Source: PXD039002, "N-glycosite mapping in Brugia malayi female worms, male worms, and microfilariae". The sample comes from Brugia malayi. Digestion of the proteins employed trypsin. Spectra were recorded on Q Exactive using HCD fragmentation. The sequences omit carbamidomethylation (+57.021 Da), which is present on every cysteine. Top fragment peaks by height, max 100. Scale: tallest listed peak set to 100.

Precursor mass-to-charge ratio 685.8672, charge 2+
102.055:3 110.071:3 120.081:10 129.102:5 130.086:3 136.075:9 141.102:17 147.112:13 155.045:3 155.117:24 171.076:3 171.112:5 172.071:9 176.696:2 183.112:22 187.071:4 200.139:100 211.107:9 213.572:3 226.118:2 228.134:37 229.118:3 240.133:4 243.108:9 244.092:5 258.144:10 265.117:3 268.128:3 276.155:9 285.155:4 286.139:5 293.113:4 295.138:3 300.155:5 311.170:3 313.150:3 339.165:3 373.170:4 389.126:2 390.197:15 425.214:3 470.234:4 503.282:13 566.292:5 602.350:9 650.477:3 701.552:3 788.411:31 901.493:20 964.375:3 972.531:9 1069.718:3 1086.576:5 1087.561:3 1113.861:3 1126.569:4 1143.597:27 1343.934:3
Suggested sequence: NIGNALGEVINEK
P(correct): 99%
Chemical formula: C58H99N17O21
Monoisotopic mass: 1369.7201 Da
Mass error: -0.2 ppm
Intensity explained: 73%
Neutral mass: 1369.720 Da
Termini: one end was not made by the enzyme
Stretches of unproven order: N1-I2, G7-E8
Interpreted peaks: 147.112 is y1, 276.155 is y2, 390.197 is y3, 503.282 is y4, 602.350 is y5, 788.411 is y7, 901.493 is y8, 972.531 is y9, 1086.576 is y10, 1143.597 is y11, 228.134 is b2, 285.155 is b3, 470.234 is b5, 129.102 is y1-H2O, 130.086 is y1-NH3, 258.144 is y2-H2O, 373.170 is y3-NH3, 1126.569 is y11-NH3, 211.107 is b2-NH3, 268.128 is b3-NH3, 566.292 is b6-NH3, 200.139 is a2, 171.112 is int(IG), 172.071 is int(GN), 187.071 is int(GE), 229.118 is int(EV), 243.108 is int(GNA), 244.092 is int(NE), 286.139 is int(GEV), 300.155 is int(LGE), 102.055 is E immonium